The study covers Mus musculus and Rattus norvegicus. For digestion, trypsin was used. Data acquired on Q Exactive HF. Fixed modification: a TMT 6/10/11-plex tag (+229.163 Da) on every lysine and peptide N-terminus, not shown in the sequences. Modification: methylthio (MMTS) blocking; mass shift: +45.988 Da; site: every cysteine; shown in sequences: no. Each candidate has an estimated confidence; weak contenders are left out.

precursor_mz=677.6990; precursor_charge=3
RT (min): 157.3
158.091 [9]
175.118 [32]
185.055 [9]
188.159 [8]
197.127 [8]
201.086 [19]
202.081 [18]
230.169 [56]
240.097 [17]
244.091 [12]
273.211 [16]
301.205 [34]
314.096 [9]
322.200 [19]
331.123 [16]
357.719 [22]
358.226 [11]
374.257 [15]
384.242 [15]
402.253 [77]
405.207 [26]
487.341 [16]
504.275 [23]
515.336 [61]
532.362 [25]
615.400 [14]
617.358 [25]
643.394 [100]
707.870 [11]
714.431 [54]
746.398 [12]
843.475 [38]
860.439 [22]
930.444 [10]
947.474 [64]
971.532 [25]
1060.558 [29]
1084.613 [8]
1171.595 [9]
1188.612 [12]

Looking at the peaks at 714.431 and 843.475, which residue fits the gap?
The step is 129.044; glutamate (E) has residue mass 129.043 and matches it.

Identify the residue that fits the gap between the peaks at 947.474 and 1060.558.
Observed 113.084, residue mass 113.084, matched to leucine or isoleucine (L/I).

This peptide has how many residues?
Its length is 16 residues.

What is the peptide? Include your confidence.
ATLQAEQLSNELVTER (99%)

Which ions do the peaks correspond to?
643.394  b4
402.253  b2
947.474  y8
515.336  b3
230.169  cleaved tag
714.431  b5
843.475  b6
301.205  b1
175.118  y1
1060.558  y9
405.207  y3
617.358  y5
971.532  b7
504.275  y4
860.439  y7
201.086  internal AE
202.081  internal SN
273.211  a1
487.341  a3
331.123  internal SNE
374.257  a2
384.242  b2-H2O
615.400  a4
746.398  y6
244.091  internal NE
1188.612  y10
930.444  y8-NH3
158.091  y1-NH3
1171.595  y10-NH3
1084.613  b8